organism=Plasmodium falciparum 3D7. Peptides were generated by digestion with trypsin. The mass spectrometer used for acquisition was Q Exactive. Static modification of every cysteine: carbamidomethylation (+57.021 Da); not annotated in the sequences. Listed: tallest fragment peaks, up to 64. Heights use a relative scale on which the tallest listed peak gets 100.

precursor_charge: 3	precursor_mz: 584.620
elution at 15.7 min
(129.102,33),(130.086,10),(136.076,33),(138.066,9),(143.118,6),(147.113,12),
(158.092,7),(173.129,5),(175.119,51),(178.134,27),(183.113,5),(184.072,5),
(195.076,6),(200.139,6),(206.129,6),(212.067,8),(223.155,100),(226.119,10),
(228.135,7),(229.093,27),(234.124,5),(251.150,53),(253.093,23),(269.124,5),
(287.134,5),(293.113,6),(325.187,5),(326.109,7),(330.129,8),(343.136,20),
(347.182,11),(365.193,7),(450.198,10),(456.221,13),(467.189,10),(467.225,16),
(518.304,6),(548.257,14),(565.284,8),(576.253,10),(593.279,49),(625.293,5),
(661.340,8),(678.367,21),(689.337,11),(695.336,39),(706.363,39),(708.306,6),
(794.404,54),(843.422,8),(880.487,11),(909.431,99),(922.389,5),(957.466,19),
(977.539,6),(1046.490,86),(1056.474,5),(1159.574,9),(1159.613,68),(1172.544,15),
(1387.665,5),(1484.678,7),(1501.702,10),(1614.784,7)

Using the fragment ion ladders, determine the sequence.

Neutral mass 1750.838 Da (precursor m/z 584.620, 3+).

Starting from water plus a proton (19.018), the y series reads from the C-terminus:
y1 175.119: +156.101 = R
y3 467.225: +292.106 = a gap, perhaps E + Y
y5 695.336: +228.111 = a gap, perhaps D + L/I, or E + V, or M + P
y6 794.404: +99.068 = V
y7 909.431: +115.027 = D
y8 1046.490: +137.059 = H
y9 1159.574: +113.084 = L/I
y11 1387.665: +228.091 = a gap, perhaps M + P, or N + N
y12 1501.702: +114.037 = N
y13 1614.784: +113.082 = L/I
MH+ minus the last y ion: 137.06 = H

b series (read from the N-terminus; start 1.007, a proton):
b2 251.150: +250.143 = a gap, perhaps H + L/I
b3 365.193: +114.043 = N
b5 593.279: +228.086 = a gap, perhaps M + P, or N + N
b6 706.363: +113.084 = L/I
b7 843.422: +137.059 = H
b 1172.544: +329.122 = a stretch of undetermined residues

Given the precursor mass, the b ion at 1172.544 and the y ion at 695.336 break bonds that are 115.03 apart: D
Given the precursor mass, the b ion at 1172.544 and the y ion at 467.225 break bonds that are 113.08 apart: L/I

That gives HLN<228.086>LHDVDL<292.106>R; these steps do not settle the rest. Any L could be I.

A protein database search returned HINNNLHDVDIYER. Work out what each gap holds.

NN weighs 228.086, for the gap of 228.086.
YE weighs 292.106, for the gap of 292.106.
The peptide's calculated mass is 1750.839 Da.

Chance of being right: 0.99
Annotation:
136.076,Imm-Y
158.092,y1-17
175.119,y1
200.139,int. IN-28
223.155,a2
228.135,int. IN
229.093,int. NN
251.150,b2
253.093,int. HD
287.134,y2-17
293.113,int. YE
330.129,int. DVD
343.136,int. NNN
347.182,b3-18
365.193,b3
450.198,y3-17
456.221,int. INNN
467.189,int. HDVD
467.225,y3
565.284,a5
576.253,b5-17
593.279,b5
678.367,a6
689.337,b6-17
695.336,y5
706.363,b6
794.404,y6
843.422,b7
909.431,y7
1046.490,y8
1159.574,y9
1172.544,b10
1387.665,y11
1484.678,y12-17
1501.702,y12
1614.784,y13